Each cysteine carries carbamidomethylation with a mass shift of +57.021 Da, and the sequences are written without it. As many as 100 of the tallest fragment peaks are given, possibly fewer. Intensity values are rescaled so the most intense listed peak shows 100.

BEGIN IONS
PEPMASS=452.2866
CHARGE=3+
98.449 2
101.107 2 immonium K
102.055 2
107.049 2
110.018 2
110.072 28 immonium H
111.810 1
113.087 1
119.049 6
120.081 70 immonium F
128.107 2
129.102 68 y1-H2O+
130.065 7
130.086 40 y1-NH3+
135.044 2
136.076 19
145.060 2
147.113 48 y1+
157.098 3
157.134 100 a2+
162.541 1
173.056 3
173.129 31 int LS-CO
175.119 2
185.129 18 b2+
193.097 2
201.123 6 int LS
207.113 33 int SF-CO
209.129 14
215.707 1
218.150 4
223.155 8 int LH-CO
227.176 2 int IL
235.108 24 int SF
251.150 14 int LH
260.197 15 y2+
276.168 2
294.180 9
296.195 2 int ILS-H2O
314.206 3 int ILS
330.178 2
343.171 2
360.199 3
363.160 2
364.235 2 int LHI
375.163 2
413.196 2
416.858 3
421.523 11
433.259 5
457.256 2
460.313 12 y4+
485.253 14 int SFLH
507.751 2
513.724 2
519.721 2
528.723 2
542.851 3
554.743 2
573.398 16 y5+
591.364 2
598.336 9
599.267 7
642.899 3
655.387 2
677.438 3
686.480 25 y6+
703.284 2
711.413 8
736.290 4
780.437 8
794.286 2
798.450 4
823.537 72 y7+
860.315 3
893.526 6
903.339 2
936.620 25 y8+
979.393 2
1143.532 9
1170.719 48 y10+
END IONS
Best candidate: ALSFLHILSLLK 99%
Mods: none
Monoisotopic mass: 1353.8384 Da
Precursor mass error: -0.3 ppm
Intensity explained: 77%
Backbone bonds with an ion: 8 of 11
From protein: Uncharacterized protein (NEMVEDRAFT_v1g132811, A7SUR9)
Protein positions: 99-110
Protein's organism: Nematostella vectensis

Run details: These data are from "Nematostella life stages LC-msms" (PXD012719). Organism: Nematostella vectensis. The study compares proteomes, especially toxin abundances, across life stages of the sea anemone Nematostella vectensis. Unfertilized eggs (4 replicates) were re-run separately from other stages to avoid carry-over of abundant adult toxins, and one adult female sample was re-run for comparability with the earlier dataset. The proteins underwent trypsin digestion. Note that the instrument was Q Exactive. Charge deconvolution was applied to those fragments whose charge was readable.